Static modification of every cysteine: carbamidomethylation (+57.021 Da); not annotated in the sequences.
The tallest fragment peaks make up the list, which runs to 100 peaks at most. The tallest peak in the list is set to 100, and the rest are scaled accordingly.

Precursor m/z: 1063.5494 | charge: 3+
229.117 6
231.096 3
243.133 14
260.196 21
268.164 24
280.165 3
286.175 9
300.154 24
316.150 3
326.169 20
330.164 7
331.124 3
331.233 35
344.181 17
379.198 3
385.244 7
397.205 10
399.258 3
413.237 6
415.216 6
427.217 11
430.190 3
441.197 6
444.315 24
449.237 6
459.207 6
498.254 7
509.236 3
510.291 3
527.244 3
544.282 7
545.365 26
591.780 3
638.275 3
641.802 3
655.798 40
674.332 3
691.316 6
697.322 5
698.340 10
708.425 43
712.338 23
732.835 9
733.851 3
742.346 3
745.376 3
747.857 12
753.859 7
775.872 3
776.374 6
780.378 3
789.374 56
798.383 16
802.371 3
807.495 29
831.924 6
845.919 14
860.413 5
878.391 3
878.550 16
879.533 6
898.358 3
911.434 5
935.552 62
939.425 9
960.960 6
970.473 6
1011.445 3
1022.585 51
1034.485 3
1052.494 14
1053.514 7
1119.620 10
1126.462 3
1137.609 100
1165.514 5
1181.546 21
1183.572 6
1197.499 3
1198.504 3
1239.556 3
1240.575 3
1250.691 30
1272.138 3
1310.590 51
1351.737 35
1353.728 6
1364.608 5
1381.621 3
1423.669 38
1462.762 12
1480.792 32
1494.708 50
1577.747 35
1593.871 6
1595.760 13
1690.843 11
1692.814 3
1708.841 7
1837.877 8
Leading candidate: LADLMEEHLEELATIETLDSGAVYTLALK
Confidence in the match: confident
PTMs: none | Molecular formula: C141H230N32O49S | Monoisotopic mass: 3187.6210 Da | Precursor error: +1.7 ppm | Bonds covered: 23 of 28 | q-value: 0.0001 | Measured neutral mass: 3187.626 Da
Fragment assignments:
1137.609  y11
935.552  y9
789.374  b14-H2O^2
1310.590  b11
1022.585  y10
1494.708  b13
708.425  y6
655.798  b11^2
1423.669  b12
1351.737  y13
331.233  y3
1577.747  b14-H2O
1480.792  y14
1250.691  y12
807.495  y7
545.365  y5
268.164  LAT-H2O internal
300.154  b3
444.315  y4
712.338  b12^2
1181.546  b10
260.196  y2
326.169  TIE-H2O internal
344.181  TIE internal
798.383  b14^2
1052.494  b9
243.133  LE internal
845.919  b15-H2O^2
1595.760  b14
747.857  b13^2
1462.762  y14-H2O
1690.843  b15-H2O
286.175  LAT internal
939.425  b8
1837.877  b16
330.164  TLD internal
544.282  b5
1708.841  b15
385.244  a4
459.207  ETLD internal
449.237  YTLA internal
415.216  ELAT internal
229.117  DL internal
1593.871  y15
960.960  b17-H2O^2
413.237  b4
509.236  EEHL internal
399.258  LATI internal
802.371  b7
316.150  LDS internal
331.124  DSGA internal
1034.485  b9-H2O
231.096  ET internal

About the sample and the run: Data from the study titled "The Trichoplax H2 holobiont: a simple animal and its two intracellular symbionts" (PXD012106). Sample source (organism): Trichoplax sp. H2. Sample conditions: material: whole animals. Proteins were subjected to digestion with trypsin. The instrument in this experiment was Q Exactive; ions were fragmented by HCD.